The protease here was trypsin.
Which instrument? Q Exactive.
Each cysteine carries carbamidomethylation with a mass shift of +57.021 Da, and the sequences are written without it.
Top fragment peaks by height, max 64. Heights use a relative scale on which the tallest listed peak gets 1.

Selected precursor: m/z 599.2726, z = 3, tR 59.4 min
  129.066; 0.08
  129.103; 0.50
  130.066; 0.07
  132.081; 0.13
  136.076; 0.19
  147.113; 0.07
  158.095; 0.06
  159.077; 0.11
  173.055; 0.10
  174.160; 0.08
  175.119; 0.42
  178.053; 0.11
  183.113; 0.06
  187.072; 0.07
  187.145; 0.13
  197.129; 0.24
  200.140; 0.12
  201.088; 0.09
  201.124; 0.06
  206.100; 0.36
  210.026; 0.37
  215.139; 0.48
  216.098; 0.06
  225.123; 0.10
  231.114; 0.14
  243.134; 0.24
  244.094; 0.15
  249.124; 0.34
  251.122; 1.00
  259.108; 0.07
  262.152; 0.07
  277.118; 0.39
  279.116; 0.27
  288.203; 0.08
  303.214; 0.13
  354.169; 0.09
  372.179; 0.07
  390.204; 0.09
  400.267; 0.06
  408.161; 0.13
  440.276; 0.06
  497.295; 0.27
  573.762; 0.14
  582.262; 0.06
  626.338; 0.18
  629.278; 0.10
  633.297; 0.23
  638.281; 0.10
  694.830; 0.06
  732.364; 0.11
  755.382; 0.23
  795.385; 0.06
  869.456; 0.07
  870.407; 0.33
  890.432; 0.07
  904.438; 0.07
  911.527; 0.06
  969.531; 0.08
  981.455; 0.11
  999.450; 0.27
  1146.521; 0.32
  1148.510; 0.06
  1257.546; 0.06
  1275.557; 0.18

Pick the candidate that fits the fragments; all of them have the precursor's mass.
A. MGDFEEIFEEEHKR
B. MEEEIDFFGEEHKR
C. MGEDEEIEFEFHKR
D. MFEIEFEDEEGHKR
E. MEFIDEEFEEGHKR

Answer: D

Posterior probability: 0.99
What each peak is: 158.095: y1-NH3, 159.077: int. EG-CO, 175.119: y1, 187.072: int. EG, 215.139: int. EI-CO, 225.123: int. EI-H2O, 243.134: int. EI, 249.124: int. FE-CO, 251.122: a2, 259.108: int. FE-H2O, 277.118: int. FE, 279.116: b2, 303.214: y2, 354.169: int. EIE-H2O, 372.179: int. EIE, 390.204: int. FEI, 408.161: b3, 440.276: y3, 497.295: y4, 573.762: y9²⁺, 626.338: y5, 629.278: y10-H2O²⁺, 638.281: y10²⁺, 694.830: y11²⁺, 755.382: y6, 870.407: y7, 999.450: y8, 1146.521: y9, 1257.546: y10-H2O, 1275.557: y10